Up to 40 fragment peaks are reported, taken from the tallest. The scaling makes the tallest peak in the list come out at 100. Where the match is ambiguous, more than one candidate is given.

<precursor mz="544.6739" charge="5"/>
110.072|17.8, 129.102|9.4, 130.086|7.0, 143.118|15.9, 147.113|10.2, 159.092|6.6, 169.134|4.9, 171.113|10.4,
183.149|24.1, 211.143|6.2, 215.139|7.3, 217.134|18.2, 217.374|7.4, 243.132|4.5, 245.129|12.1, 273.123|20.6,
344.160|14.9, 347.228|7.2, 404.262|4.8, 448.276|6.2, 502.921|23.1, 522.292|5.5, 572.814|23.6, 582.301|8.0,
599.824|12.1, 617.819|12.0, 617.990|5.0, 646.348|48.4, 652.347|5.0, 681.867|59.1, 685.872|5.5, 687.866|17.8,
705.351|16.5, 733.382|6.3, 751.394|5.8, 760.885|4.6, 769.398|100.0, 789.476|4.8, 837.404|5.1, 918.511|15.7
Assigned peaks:
| m/z | ion |
|---|---|
| 147.113 | y1 |
| 347.228 | y3 |
| 685.872 | y12++ |
| 751.394 | y13++ |
| 617.990 | y16+++ |
| 211.143 | b2 |
| 129.102 | y1-H2O |
| 130.086 | y1-NH3 |
| 183.149 | a2 |
| 110.072 | imm H |
| 159.092 | imm W |
Rank 1: PLNDNQWHNVMISRDTSNLHTVK - fairly confident
Theoretical neutral mass: 2718.3296 Da; Share of listed intensity explained: 17%; Backbone bonds with an ion: 6 of 22; Source protein: Neurexin-1 (Nrxn1, Q9CS84); Protein's organism: Mus musculus; Measured neutral mass: 2718.333 Da; Order not fixed by the main ion series: P1-L2, N3-W7, H8-V10, I12-H20, T21-V22

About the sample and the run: The biological source of the sample is Mus musculus. Recorded for this sample: strain: C57BL/10J; extract: SDS lysate, MED FASP LysC and trypsin digest. The peptides come from proteins digested with trypsin. Acquisition: HCD on Q Exactive HF.